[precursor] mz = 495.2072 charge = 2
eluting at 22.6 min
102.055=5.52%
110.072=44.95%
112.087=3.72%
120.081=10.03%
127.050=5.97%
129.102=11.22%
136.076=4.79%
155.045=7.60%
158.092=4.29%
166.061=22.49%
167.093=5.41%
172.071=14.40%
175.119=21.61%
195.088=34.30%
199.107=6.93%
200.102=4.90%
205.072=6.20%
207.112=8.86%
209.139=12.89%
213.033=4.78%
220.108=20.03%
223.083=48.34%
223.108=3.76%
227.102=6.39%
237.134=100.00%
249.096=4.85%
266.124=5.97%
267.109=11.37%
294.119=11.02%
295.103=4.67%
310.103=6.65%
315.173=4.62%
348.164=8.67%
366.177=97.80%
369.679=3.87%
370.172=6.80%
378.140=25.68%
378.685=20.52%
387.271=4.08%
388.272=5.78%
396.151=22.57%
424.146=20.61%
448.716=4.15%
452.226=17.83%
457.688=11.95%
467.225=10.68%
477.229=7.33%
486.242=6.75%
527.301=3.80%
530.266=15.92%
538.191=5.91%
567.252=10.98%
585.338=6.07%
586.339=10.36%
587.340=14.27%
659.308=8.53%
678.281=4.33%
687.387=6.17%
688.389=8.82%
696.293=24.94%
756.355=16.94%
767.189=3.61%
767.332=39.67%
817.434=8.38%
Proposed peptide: [Formyl]-GHAEDYNR 80%
Measured neutral mass: 988.400 Da
Annotation:
102.055=5.52% imm E
110.072=44.95% imm H
112.087=3.72% imm R-NH3
120.081=10.03% unassigned
127.050=5.97% unassigned
129.102=11.22% unassigned
136.076=4.79% imm Y
155.045=7.60% unassigned
158.092=4.29% y(1)-NH3
166.061=22.49% unassigned
167.093=5.41% unassigned
172.071=14.40% unassigned
175.119=21.61% y(1)
195.088=34.30% a(2)
199.107=6.93% unassigned
200.102=4.90% unassigned
205.072=6.20% b(2)-H2O
207.112=8.86% unassigned
209.139=12.89% unassigned
213.033=4.78% unassigned
220.108=20.03% unassigned
223.083=48.34% b(2)
223.108=3.76% unassigned
227.102=6.39% unassigned
237.134=100.00% unassigned
249.096=4.85% unassigned
266.124=5.97% a(3)
267.109=11.37% unassigned
294.119=11.02% b(3)
295.103=4.67% unassigned
310.103=6.65% unassigned
315.173=4.62% unassigned
348.164=8.67% unassigned
366.177=97.80% unassigned
369.679=3.87% unassigned
370.172=6.80% unassigned
378.140=25.68% unassigned
378.685=20.52% unassigned
387.271=4.08% unassigned
388.272=5.78% unassigned
396.151=22.57% unassigned
424.146=20.61% unassigned
448.716=4.15% unassigned
452.226=17.83% y(3)
457.688=11.95% unassigned
467.225=10.68% unassigned
477.229=7.33% unassigned
486.242=6.75% unassigned
527.301=3.80% unassigned
530.266=15.92% unassigned
538.191=5.91% b(5)
567.252=10.98% y(4)
585.338=6.07% unassigned
586.339=10.36% unassigned
587.340=14.27% unassigned
659.308=8.53% unassigned
678.281=4.33% y(5)-H2O
687.387=6.17% unassigned
688.389=8.82% unassigned
696.293=24.94% y(5)
756.355=16.94% unassigned
767.189=3.61% unassigned
767.332=39.67% y(6)
817.434=8.38% unassigned

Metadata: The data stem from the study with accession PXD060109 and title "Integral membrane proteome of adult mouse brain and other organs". The sample comes from Mus musculus. The sample: genotype: wild type; material: kidney; extract: integral membrane fraction (carbonate-extracted); time: adult. Enzymatic digestion was performed using trypsin.